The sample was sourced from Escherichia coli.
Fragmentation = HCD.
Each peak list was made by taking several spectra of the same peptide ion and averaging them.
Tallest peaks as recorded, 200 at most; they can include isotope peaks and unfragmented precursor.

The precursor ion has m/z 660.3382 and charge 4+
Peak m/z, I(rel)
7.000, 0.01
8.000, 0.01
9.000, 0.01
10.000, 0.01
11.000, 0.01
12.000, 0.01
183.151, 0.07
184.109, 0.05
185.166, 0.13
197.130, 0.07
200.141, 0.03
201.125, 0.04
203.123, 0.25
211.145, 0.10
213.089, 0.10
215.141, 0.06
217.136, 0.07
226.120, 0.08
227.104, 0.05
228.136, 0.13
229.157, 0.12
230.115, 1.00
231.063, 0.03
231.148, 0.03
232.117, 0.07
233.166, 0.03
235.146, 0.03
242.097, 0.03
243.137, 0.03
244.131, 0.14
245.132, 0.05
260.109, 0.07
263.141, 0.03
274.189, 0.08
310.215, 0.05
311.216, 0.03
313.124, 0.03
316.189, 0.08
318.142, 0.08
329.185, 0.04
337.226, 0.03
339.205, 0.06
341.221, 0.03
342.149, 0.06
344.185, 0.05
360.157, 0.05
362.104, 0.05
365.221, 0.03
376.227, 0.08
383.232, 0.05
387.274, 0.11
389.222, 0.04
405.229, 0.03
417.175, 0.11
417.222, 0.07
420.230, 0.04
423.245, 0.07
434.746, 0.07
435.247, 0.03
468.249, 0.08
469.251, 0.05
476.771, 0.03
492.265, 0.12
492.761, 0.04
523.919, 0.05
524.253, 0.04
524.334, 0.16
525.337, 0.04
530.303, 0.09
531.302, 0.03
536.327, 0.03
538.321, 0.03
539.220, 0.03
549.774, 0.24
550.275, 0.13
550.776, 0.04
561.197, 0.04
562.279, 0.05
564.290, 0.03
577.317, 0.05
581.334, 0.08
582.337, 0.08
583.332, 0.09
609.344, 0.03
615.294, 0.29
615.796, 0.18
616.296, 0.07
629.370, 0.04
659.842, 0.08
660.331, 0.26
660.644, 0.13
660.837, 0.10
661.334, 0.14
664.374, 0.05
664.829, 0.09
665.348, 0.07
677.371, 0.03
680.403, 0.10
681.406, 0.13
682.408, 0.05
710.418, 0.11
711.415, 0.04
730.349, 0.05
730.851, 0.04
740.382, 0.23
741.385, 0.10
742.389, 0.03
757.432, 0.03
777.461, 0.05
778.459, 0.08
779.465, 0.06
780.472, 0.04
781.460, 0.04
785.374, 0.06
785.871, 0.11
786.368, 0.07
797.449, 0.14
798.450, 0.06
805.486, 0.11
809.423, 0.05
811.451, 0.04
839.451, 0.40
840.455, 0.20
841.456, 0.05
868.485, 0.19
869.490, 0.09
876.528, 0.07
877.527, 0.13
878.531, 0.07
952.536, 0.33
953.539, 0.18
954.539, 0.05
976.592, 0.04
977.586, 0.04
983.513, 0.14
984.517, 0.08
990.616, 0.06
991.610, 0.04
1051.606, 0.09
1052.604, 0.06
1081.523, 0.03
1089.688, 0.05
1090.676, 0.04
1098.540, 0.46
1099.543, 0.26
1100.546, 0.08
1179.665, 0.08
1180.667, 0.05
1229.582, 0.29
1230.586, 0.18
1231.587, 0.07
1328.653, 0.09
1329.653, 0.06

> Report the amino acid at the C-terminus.
Arginine (R)

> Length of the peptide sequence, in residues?
It has 22 residues.

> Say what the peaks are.
200.141,int. VQ-CO
217.136,int. FP-CO
228.136,int. VQ
231.063,int. N[Deamidated]D
232.117,int. QM-CO
235.146,int. YV-CO
245.132,int. FP
260.109,int. QM
263.141,int. YV
274.189,y2
318.142,int. PGY
341.221,int. LVQ
362.104,int. MN[Deamidated]D
376.227,int. YVL
387.274,y3
405.229,b3-H2O
417.222,int. PGYV
420.230,b7 2+
423.245,b3
434.746,y7 2+
435.247,y7 2+ M+1
476.771,b8 2+
492.265,y8 2+
492.761,y8 2+ M+1
524.334,y4
525.337,y4 M+1
530.303,int. PGYVL
531.302,int. PGYVL M+1
549.774,y9 2+
550.275,y9 2+ M+1
550.776,y9 2+ M+2
577.317,b5
581.334,b10-H2O 2+
615.294,y10 2+
615.796,y10 2+ M+1
616.296,y10 2+ M+2
629.370,int. PGYVLV
664.829,y11 2+
710.418,y5
711.415,y5 M+1
730.349,y12 2+
730.851,y12 2+ M+1
740.382,b6
741.385,b6 M+1
742.389,b6 M+2
785.374,y13-H2O 2+
785.871,y13-NH3 2+
786.368,y13-NH3 2+ M+1
797.449,y6
798.450,y6 M+1
811.451,a7
839.451,b7
840.455,b7 M+1
841.456,b7 M+2
868.485,y7
869.490,y7 M+1
952.536,b8
953.539,b8 M+1
954.539,b8 M+2
983.513,y8
984.517,y8 M+1
1051.606,b9
1052.604,b9 M+1
1081.523,y9-NH3
1098.540,y9
1099.543,y9 M+1
1100.546,y9 M+2
1179.665,b10
1180.667,b10 M+1
1229.582,y10
1230.586,y10 M+1
1231.587,y10 M+2
1328.653,y11
1329.653,y11 M+1

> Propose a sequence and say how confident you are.
KFFPGYVLVQMVMN[Deamidated]DASWHLVR
Assignment confidence: 0.99

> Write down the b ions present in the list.
b3, b5, b6, b7, b8, b9 and b10.